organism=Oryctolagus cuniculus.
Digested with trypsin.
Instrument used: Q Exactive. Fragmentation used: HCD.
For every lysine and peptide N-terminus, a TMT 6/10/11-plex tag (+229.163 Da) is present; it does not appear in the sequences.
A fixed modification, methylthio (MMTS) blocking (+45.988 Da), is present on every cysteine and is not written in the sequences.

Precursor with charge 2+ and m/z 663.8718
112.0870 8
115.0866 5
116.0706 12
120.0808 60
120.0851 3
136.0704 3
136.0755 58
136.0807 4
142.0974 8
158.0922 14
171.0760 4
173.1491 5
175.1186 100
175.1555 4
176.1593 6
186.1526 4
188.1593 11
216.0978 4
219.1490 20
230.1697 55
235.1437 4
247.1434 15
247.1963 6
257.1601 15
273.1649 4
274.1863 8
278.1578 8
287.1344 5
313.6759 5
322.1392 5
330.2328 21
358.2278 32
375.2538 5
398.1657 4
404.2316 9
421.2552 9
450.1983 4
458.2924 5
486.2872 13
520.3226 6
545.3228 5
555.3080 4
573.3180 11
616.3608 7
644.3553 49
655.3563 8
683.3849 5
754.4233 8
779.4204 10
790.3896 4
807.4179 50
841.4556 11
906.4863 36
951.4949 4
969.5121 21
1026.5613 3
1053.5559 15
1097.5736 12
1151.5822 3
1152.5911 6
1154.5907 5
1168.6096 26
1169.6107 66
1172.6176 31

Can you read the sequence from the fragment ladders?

The neutral mass calculated from the precursor m/z 663.8718 and charge 2+ is 1325.729 Da.

From a start of water plus a proton (19.018), the y ions read from the C-terminal end:
y1 175.1186: +156.1008 = R
y2 274.1863: +99.0677 = V
y3 421.2552: +147.0689 = F
y4 520.3226: +99.0674 = V
y5 683.3849: +163.0623 = Y
y6 754.4233: +71.0384 = A
y7 841.4556: +87.0323 = S
y8 969.5121: +128.0565 = Q
Subtract the last y ion from the whole peptide (MH+): 357.22 = Q with the terminal +229.16

b-ion ladder, read starting at the N-terminus, from a single proton (1.007):
b1 358.2278: +357.2205 = Q with the terminal +229.16
b2 486.2872: +128.0594 = Q
b3 573.3180: +87.0308 = S
b4 644.3553: +71.0373 = A
b5 807.4179: +163.0626 = Y
b6 906.4863: +99.0684 = V
b7 1053.5559: +147.0696 = F
Beyond the last b ion, up to the whole peptide (MH+, less water): 255.17 = possibly R + V (order not shown)

matched_peptide = QQSAYVFVR; calculated_mass = 1325.729 Da.

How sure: 99%
Ions assigned:
* 175.1186 = y1 +R
* 274.1863 = y2 +V
* 421.2552 = y3 +F
* 520.3226 = y4 +V
* 683.3849 = y5 +Y
* 754.4233 = y6 +A
* 841.4556 = y7 +S
* 969.5121 = y8 +Q
* 358.2278 = b1 +Q
* 486.2872 = b2 +Q
* 573.3180 = b3 +S
* 644.3553 = b4 +A
* 807.4179 = b5 +Y
* 906.4863 = b6 +V
* 1053.5559 = b7 +F
* 158.0922 = y1-NH3
* 257.1601 = y2-NH3
* 404.2316 = y3-NH3
* 951.4949 = y8-H2O
* 555.3080 = b3-H2O
* 790.3896 = b5-NH3
* 330.2328 = a1
* 458.2924 = a2
* 545.3228 = a3
* 616.3608 = a4
* 779.4204 = a5
* 655.3563 = p-NH3²⁺
* 216.0978 = internal-QS
* 219.1490 = internal-VF-CO
* 247.1434 = internal-VF
* 287.1344 = internal-QSA
* 322.1392 = internal-SAY
* 450.1983 = internal-QSAY
* 112.0870 = immonium R-NH3
* 120.0808 = immonium F
* 136.0755 = immonium Y
* 230.1697 = cleaved tag